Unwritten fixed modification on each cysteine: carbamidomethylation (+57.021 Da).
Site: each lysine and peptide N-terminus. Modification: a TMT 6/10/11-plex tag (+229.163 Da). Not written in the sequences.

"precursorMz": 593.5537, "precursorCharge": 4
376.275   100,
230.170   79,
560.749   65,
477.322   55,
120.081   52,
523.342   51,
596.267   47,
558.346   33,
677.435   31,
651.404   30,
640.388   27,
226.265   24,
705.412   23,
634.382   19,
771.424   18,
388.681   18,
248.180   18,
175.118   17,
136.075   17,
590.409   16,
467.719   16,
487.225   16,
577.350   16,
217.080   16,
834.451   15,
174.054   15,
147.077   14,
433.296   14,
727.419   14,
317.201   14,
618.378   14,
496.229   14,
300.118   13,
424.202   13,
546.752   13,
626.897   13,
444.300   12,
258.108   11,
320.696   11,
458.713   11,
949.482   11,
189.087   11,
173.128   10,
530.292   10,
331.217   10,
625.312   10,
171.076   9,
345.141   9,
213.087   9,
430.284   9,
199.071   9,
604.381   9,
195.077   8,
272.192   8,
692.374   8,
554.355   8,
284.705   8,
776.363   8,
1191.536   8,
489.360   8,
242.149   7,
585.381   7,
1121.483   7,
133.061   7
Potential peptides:
1) YHMDASGEAVSETLQFK [99%]
Error: -3.1 ppm | Bond coverage: 10 of 16 | Protein: SURP and G-patch domain-containing protein 2 (SUGP2, Q8IX01) | Protein positions: 22-38 | Protein's organism: Homo sapiens | Residues the ladder does not order: Y1-H2, M3-D4, V10-L14
Annotation: 120.081: imm(F), 136.075: imm(Y), 189.087: int SE-CO, 199.071: int SE-H2O, 217.080: int SE, 230.170: tag ion, 242.149: int LQ, 258.108: int GEA, 345.141: int ASGE, 376.275: y1, 388.681: b4++, 424.202: b5++, 458.713: b6-H2O++, 467.719: b6++, 487.225: b7-H2O++, 496.229: b7++, 523.342: y2, 530.292: b2, 560.749: b8++, 596.267: b9++, 634.382: y3-NH3, 651.404: y3, 776.363: b4, 1191.536: b9

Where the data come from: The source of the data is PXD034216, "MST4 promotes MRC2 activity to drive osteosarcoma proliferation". Sampled organism(s): Homo sapiens. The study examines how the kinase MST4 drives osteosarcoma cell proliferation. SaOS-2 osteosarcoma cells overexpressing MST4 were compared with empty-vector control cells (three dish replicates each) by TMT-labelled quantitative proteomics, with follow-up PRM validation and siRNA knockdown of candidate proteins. Sample conditions: strain: SaOS-2; material: osteosarcoma cells; tmt mix: MST4 overexpression and empty vector control, three replicates each. Proteins were digested with trypsin. Measured on Orbitrap Fusion (HCD).